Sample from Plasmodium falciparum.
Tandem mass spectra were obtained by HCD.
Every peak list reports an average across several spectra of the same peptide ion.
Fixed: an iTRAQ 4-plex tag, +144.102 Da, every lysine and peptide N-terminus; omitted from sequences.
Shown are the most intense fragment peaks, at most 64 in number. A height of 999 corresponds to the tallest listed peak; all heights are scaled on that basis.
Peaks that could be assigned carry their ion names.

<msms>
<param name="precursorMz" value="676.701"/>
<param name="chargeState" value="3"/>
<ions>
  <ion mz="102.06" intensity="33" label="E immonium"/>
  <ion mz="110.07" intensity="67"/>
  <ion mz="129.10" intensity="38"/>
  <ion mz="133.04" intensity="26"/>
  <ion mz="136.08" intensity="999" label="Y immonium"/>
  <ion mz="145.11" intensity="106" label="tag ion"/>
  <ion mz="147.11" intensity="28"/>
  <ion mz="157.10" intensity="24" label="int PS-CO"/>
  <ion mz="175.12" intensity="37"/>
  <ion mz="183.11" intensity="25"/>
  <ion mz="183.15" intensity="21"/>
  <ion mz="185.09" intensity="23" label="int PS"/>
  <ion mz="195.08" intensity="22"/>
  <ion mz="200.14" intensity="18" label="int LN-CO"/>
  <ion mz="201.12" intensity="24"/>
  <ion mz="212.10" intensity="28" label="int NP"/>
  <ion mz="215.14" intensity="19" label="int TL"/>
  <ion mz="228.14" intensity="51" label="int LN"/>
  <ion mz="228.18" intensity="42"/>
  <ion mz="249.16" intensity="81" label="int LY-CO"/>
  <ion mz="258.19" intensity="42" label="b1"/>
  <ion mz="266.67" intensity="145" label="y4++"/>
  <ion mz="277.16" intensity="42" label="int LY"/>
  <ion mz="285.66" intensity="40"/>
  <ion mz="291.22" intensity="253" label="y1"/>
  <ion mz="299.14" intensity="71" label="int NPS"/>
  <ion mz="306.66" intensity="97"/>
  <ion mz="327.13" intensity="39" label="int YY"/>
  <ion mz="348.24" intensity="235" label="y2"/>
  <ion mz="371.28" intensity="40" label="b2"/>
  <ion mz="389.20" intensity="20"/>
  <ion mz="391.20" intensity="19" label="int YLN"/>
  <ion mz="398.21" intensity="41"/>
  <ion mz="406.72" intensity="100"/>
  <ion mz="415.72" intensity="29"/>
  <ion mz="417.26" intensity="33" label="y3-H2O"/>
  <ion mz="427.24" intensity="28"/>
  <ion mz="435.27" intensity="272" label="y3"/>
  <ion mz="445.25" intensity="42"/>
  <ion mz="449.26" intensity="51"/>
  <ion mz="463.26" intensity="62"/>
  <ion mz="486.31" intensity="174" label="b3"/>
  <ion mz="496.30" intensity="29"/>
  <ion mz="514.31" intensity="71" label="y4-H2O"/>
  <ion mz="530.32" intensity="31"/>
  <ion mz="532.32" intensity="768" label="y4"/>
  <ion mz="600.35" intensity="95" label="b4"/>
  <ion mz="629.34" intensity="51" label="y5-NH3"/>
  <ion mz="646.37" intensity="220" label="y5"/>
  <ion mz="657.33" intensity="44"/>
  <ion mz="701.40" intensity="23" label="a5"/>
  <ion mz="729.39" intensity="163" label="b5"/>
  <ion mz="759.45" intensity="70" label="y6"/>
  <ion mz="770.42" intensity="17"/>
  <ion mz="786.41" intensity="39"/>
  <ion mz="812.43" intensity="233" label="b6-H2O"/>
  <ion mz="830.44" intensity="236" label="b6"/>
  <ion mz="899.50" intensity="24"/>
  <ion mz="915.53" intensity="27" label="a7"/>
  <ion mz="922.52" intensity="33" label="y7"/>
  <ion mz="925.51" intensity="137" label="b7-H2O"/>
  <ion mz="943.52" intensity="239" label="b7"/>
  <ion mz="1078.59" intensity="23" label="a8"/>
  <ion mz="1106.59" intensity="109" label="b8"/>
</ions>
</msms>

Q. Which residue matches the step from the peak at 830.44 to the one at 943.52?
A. The difference is 113.08, which corresponds to leucine or isoleucine (L/I), residue mass 113.08.

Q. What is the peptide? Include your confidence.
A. {"LLDNETLYYLNPSGK": "99%"}

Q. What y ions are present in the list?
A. y1, y2, y3, y4, y5, y6 and y7.